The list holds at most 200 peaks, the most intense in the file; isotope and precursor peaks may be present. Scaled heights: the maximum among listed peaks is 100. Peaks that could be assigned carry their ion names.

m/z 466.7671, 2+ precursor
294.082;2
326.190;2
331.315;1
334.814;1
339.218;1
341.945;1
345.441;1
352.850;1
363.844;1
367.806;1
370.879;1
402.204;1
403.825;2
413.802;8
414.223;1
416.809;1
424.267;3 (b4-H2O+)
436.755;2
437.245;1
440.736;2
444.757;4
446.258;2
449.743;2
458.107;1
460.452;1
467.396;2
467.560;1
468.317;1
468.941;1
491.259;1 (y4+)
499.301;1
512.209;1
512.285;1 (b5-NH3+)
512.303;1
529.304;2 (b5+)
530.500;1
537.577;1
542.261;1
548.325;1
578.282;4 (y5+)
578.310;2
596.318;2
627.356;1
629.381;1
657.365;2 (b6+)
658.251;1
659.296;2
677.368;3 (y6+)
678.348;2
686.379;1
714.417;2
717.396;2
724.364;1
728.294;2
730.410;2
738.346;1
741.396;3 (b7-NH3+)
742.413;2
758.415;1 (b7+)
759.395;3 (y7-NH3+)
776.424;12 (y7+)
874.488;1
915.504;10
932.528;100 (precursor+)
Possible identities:
  RVVSSQTR, 0.99
Theoretical neutral mass: 931.5199 Da; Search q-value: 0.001; Observed mass: 931.520 Da; Peptide ends: one end was not made by the enzyme; Stretches of unproven order: none

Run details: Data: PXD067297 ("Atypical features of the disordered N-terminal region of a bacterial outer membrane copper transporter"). The specimen is from Caulobacter vibrioides NA1000. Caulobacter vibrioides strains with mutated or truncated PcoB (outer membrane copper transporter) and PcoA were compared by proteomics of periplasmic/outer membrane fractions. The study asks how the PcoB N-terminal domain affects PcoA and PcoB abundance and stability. Experimental condition: strain: NA1000; medium: PYE. The protein sample was treated with trypsin for digestion. Measured on timsTOF Pro.